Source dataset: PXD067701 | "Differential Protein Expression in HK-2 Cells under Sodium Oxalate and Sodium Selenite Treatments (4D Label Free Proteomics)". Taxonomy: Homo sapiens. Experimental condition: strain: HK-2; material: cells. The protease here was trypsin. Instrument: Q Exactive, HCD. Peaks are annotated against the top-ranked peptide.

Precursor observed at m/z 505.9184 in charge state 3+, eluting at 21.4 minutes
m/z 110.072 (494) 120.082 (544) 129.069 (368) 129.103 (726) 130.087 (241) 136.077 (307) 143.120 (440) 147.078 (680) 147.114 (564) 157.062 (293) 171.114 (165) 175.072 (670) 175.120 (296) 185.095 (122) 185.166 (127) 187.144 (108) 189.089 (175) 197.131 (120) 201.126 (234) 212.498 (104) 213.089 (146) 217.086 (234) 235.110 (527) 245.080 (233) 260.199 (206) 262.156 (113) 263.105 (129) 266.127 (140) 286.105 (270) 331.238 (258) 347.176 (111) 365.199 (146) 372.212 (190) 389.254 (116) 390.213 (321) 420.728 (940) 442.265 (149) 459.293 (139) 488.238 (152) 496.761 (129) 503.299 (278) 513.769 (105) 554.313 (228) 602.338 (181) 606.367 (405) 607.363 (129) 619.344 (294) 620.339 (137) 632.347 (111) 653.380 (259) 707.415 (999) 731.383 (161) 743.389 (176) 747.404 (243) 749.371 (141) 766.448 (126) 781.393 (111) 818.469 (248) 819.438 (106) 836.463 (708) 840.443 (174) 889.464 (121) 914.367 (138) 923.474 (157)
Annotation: y(1) +R (175.120) | y(2) +S (262.156) | y(3) +Q (390.213) | y(4) +I (503.299) | y(8) (889.464) | y(9)^2+ +H (513.769) | b(8) (914.367) | b(3)-18 (286.105) | a(2) (175.072) | immonium H (110.072)
Plausible peptides:
#1 DSTWHSAEVIQSR (probable)
Precursor error: +14.5 ppm | Explained intensity: 16% | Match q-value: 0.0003 | Protein's organism: Homo sapiens | Stretches of unproven order: D1-W4, S6-E8